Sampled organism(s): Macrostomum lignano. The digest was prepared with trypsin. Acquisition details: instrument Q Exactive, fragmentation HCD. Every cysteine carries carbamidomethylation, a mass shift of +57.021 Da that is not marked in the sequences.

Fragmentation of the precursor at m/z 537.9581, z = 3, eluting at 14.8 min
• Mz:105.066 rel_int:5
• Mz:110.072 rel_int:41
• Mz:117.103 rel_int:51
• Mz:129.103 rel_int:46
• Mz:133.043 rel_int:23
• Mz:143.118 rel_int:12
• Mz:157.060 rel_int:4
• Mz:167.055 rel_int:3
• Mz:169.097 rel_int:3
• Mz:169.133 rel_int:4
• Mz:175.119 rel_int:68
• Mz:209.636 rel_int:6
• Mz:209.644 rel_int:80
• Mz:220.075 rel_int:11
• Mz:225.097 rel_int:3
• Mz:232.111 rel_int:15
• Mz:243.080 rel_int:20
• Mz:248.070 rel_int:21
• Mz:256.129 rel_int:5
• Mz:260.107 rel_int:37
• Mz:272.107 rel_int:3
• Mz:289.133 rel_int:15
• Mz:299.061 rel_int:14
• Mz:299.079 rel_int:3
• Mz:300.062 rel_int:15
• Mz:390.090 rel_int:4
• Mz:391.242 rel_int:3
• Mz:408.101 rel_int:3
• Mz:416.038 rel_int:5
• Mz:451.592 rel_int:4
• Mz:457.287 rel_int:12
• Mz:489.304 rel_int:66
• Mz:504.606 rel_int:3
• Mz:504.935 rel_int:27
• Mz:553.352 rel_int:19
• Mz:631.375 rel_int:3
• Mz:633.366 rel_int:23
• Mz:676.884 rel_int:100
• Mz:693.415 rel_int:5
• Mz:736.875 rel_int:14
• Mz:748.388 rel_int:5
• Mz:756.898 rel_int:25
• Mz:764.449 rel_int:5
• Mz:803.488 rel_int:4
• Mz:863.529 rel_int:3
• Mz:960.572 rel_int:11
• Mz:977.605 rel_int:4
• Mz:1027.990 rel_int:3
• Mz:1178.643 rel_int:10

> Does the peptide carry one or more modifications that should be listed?
Negative.

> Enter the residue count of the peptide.
It contains 14 residues.

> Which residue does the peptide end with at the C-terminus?
Arginine [R].

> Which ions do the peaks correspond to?
133.043 imm(C(cam)), 169.097 int(AP), 175.119 y1+, 220.075 int(CS-CO), 232.111 a2+, 248.070 int(CS), 260.107 b2+, 289.133 int(CK), 390.090 int(CSC-H2O), 391.242 y7++, 408.101 int(CSC), 451.592 y12+++, 457.287 y4+, 489.304 y9++, 504.935 y13+++, 553.352 y10++, 633.366 y11++, 676.884 y12++, 693.415 y6-NH3+, 748.388 y13-NH3++, 756.898 y13++, 764.449 y7-NH3+, 863.529 y8-NH3+, 960.572 y9-NH3+, 977.605 y9+

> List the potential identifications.
VCSCKPVAPRPGKR
P(correct): 0.99